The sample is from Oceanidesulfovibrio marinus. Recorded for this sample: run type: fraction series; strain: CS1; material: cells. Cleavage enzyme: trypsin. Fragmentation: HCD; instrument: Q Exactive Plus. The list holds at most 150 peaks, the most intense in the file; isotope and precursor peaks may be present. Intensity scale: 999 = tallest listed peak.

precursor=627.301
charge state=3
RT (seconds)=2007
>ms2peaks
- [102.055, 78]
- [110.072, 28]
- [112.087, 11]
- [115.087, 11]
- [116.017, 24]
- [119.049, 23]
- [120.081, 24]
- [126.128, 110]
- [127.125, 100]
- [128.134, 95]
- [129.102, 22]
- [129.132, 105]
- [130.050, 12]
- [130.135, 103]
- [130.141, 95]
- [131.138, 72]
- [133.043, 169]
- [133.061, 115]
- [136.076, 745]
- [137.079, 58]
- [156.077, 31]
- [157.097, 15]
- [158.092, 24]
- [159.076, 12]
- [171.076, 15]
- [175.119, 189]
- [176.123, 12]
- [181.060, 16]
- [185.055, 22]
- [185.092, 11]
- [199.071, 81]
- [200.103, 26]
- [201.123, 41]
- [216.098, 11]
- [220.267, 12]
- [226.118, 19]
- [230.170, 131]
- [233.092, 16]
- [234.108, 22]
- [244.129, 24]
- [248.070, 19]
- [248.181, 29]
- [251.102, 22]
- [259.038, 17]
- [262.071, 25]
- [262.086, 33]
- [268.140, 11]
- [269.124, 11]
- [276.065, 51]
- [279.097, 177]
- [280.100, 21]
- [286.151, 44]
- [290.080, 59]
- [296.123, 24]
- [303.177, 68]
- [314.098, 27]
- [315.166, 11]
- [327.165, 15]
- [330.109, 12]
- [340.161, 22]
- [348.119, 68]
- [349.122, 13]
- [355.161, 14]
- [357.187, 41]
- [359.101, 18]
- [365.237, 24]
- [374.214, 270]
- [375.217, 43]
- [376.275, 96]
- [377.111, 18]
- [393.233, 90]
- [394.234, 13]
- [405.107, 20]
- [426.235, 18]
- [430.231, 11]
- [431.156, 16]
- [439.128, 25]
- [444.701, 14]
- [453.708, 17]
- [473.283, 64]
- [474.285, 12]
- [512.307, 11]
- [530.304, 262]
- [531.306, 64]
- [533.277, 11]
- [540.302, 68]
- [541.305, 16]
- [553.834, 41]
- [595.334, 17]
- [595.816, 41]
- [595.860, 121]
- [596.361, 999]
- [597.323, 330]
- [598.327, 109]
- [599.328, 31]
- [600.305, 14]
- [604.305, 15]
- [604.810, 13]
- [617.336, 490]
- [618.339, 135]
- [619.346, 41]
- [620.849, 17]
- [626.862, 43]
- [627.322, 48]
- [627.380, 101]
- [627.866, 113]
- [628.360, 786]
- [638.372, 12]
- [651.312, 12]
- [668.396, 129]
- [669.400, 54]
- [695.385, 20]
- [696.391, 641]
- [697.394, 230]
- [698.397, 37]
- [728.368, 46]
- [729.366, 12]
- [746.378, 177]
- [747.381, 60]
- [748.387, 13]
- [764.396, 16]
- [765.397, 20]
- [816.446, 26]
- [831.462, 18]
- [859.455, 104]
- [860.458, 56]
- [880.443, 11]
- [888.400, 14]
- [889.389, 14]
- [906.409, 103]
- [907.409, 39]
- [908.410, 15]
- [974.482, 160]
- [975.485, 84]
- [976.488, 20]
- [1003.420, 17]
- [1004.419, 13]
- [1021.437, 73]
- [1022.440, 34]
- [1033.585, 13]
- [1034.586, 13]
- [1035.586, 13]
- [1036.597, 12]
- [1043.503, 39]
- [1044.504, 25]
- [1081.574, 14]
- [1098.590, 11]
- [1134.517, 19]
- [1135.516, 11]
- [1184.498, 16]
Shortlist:
- [TMT6plex]-YFGVYDC[Carbamidomethyl]ESGVAQR (confidence 99%)
Modified residues: a TMT 6/10/11-plex tag on the N-terminus and carbamidomethylation on C7
Molecular formula: C80[13C]4H123N20[15N]O26S
Monoisotopic mass: 1878.8773 Da
Explained intensity: 67%
Taxon: Oceanidesulfovibrio marinus
Order taken from the database: none
Peak assignments: 102.055 -> imm(E), 112.087 -> imm(R-NH3), 120.081 -> imm(F), 126.128 -> tag reporter, 127.125 -> tag reporter, 128.134 -> tag reporter, 129.102 -> internal-GV-CO, 129.132 -> tag reporter, 130.135 -> tag reporter, 130.141 -> tag reporter, 131.138 -> tag reporter, 133.043 -> imm(C(cam)), 136.076 -> imm(Y), 137.079 -> imm(Y)+i, 157.097 -> internal-GV, 158.092 -> y1-NH3, 175.119 -> y1, 176.123 -> y1+i, 200.103 -> internal-AQ, 226.118 -> internal-SGV-H2O, 230.170 -> tag ion, 244.129 -> internal-SGV, 248.070 -> internal-DC[Carbamidomethyl]-CO, 251.102 -> internal-YD-CO, 262.086 -> internal-C[Carbamidomethyl]E-CO, 276.065 -> internal-DC[Carbamidomethyl], 279.097 -> internal-YD, 280.100 -> internal-YD+i, 286.151 -> y2-NH3, 290.080 -> internal-C[Carbamidomethyl]E, 303.177 -> y2, 315.166 -> internal-SGVA, 357.187 -> y3-NH3, 359.101 -> internal-C[Carbamidomethyl]ES-H2O, 365.237 -> a1, 374.214 -> y3, 375.217 -> y3+i, 377.111 -> internal-C[Carbamidomethyl]ES, 393.233 -> b1, 394.234 -> b1+i, 405.107 -> internal-DC[Carbamidomethyl]E, 439.128 -> internal-YDC[Carbamidomethyl], 444.701 -> y8-H2O^2, 453.708 -> y8^2, 473.283 -> y4, 474.285 -> y4+i, 512.307 -> a2, 530.304 -> y5, 531.306 -> y5+i, 540.302 -> b2, 541.305 -> b2+i, 597.323 -> b3, 598.327 -> b3+i, 599.328 -> b3+2i, 600.305 -> y6-NH3, 617.336 -> y6, 618.339 -> y6+i, 619.346 -> y6+2i, 668.396 -> a4, 669.400 -> a4+i, 696.391 -> b4, 697.394 -> b4+i, 698.397 -> b4+2i, 728.368 -> y7-H2O, 729.366 -> y7-H2O+i, 746.378 -> y7, 747.381 -> y7+i, 748.387 -> y7+2i, 831.462 -> a5, 859.455 -> b5, 860.458 -> b5+i, 888.400 -> y8-H2O, 889.389 -> y8-NH3, 906.409 -> y8, 907.409 -> y8+i, 908.410 -> y8+2i, 974.482 -> b6, 975.485 -> b6+i, 976.488 -> b6+2i, 1003.420 -> y9-H2O, 1004.419 -> y9-H2O+i, 1021.437 -> y9, 1022.440 -> y9+i, 1134.517 -> b7, 1135.516 -> b7+i, 1184.498 -> y10